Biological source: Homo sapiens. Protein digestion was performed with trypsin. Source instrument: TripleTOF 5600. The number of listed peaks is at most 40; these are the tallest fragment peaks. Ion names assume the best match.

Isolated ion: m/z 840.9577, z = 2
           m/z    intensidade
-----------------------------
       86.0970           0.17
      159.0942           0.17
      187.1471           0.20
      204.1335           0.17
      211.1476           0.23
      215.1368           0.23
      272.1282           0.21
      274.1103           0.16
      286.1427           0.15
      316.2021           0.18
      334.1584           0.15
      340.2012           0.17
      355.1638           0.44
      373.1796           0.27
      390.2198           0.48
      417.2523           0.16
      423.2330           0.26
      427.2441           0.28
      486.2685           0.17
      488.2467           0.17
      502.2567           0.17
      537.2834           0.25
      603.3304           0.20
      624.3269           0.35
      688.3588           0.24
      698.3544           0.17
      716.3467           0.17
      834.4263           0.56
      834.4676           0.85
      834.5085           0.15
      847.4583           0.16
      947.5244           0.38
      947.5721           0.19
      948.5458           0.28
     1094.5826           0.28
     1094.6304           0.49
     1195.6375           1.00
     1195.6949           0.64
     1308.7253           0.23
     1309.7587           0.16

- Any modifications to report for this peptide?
  No reportable modification.

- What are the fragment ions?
  1195.6375 -> y10; 390.2198 -> y3; 355.1638 -> b4-H2O; 947.5244 -> y8; 1094.5826 -> y9; 373.1796 -> y3-NH3; 537.2834 -> y4; 1308.7253 -> y11; 272.1282 -> b3; 86.0970 -> imm. L/I; 204.1335 -> y2; 159.0942 -> imm. W; 847.4583 -> b8

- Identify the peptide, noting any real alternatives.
  * GDVTLTFLPLSFWGK 99%

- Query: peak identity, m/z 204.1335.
  You are looking at y2 at m/z 204.1335, which corresponds to the last 2 residues (GK), charge 1+.

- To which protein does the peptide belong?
  CD109 antigen (CD109, Q6YHK3), residues 262 to 276.

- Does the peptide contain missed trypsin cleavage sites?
  Missed cleavages: none.